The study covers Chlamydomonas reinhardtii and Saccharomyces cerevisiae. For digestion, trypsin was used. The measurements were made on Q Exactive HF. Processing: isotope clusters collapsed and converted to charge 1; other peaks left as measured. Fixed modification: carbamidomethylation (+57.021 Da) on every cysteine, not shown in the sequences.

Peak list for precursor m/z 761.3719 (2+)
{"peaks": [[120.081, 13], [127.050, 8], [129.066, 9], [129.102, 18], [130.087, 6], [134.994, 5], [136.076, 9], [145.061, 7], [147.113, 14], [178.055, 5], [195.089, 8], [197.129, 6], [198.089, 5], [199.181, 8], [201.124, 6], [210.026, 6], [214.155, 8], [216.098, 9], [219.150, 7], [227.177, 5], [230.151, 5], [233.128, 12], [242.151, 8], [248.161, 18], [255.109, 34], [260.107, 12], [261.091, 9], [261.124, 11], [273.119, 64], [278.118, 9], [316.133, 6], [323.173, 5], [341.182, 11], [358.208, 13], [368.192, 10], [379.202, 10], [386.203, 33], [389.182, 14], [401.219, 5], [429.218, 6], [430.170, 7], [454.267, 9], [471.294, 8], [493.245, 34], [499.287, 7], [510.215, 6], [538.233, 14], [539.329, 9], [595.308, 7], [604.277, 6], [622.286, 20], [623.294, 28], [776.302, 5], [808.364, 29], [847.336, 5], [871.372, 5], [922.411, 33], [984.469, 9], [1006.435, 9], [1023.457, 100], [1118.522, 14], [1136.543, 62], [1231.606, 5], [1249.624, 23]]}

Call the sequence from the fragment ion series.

The 2+ precursor ion, m/z 761.3719, has neutral mass 1520.729 Da.

y ladder from the C-terminus, baseline water + proton = 19.018:
y1 147.113: +128.095 = K
y2 248.161: +101.048 = T
y3 379.202: +131.041 = M
y4 493.245: +114.043 = N
y5 622.286: +129.041 = E
y6 808.364: +186.078 = W
y7 922.411: +114.047 = N
y8 1023.457: +101.046 = T
y9 1136.543: +113.086 = L/I
y10 1249.624: +113.081 = L/I
What is left from the last y ion to MH+: 272.11 = residues left unassigned

Here is the b series, read from the N-terminus and starting from a proton (1.007):
b2 145.061: +144.054 = a mass that would fit G + S
b3 273.119: +128.058 = Q
b4 386.203: +113.084 = L/I
b5 499.287: +113.084 = L/I

Result: [gap 144.054]QLLTNWENMTK, incomplete where a mass is shown. Each L may be isoleucine.

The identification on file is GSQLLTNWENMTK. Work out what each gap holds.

Gap 144.054 -> GS (144.053)
Its calculated mass is 1520.729 Da, and the precursor gives 1520.729.

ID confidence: near certain
Peaks accounted for: 127.05 = b2-H2O | 129.10 = y1-H2O | 130.09 = y1-NH3 | 145.06 = b2 | 147.11 = y1 | 198.09 = int. SQ-H2O | 199.18 = int. LL-CO | 214.16 = int. QL-CO | 216.10 = int. SQ | 227.18 = int. LL | 230.15 = y2-H2O | 242.15 = int. QL | 248.16 = y2 | 255.11 = b3-H2O | 273.12 = b3 | 358.21 = a4 | 368.19 = b4-H2O | 379.20 = y3 | 386.20 = b4 | 430.17 = int. NWE | 471.29 = a5 | 493.25 = y4 | 499.29 = b5 | 604.28 = y5-H2O | 622.29 = y5 | 808.36 = y6 | 922.41 = y7 | 1006.44 = y8-NH3 | 1023.46 = y8 | 1118.52 = y9-H2O | 1136.54 = y9 | 1231.61 = y10-H2O | 1249.62 = y10